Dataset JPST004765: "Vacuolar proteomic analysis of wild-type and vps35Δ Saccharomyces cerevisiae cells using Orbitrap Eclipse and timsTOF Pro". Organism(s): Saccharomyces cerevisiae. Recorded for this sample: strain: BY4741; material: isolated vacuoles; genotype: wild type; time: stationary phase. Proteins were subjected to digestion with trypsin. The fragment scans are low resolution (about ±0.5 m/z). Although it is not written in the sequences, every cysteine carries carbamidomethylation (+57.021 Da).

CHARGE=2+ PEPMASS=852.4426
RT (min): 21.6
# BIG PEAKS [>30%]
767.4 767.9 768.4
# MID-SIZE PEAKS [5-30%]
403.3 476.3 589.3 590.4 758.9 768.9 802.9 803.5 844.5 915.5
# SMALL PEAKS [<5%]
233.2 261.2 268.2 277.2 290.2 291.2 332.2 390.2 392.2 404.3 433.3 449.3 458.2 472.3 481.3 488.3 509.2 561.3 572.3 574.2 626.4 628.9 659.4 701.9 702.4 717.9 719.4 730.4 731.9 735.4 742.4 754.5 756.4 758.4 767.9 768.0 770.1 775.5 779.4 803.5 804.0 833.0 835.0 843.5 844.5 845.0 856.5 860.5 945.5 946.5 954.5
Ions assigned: 268.2 = b3; 290.2 = y2; 403.3 = y3; 404.3 = y3 13C; 488.3 = b5; 572.3 = y4-17; 589.3 = y4; 702.4 = y5; 767.4 = y13^2+; 802.9 = y14^2+; 945.5 = y7; 946.5 = y7 13C
Likeliest peptide: VAPYGGTLNELWLDR - confident
Modified residues: none
Calculated monoisotopic mass: 1702.8679 Da
Bond coverage: 9 of 14
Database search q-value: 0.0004
Order not fixed by the main ion series: Y4-G5, G6-L8, N9-E10, D14-R15